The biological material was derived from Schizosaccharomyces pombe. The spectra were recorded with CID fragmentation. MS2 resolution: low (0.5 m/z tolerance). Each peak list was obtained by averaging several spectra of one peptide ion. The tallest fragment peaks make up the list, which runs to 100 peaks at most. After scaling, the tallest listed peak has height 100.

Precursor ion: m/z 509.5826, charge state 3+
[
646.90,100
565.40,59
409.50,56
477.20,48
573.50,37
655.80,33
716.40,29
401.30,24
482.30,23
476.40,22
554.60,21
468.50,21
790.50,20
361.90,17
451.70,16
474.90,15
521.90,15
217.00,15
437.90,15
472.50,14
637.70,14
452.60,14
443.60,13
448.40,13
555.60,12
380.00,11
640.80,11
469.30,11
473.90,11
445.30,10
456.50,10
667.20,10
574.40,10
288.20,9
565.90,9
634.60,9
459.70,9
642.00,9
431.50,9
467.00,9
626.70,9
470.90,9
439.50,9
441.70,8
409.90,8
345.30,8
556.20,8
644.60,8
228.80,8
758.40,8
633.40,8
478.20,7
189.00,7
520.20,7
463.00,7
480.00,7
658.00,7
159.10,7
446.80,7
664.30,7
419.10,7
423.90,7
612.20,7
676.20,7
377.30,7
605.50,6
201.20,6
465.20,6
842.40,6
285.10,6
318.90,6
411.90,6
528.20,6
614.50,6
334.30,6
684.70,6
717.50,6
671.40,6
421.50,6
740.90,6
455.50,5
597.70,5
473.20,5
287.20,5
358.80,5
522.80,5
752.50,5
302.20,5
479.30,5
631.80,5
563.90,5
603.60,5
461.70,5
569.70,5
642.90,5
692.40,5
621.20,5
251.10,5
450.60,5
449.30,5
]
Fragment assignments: 217.00 b2, 288.20 y2, 401.30 y3, 472.50 y4, 565.40 y11-H2O^2, 573.50 y5, 644.60 y6, 646.90 y12-H2O^2, 655.80 y12^2, 667.20 b6
Sequence: DTYSAEDTATAILR
How sure: confident
Other contenders: none
Modifications: none; Elemental formula: C64H103N17O26; Calculated monoisotopic mass: 1525.7260 Da; Source protein: Cell division cycle protein 48 (cdc48, Q9P3A7); Species: Schizosaccharomyces pombe; Stretches of unproven order: D1-T2, Y3-E6, D7-T8, L13-R14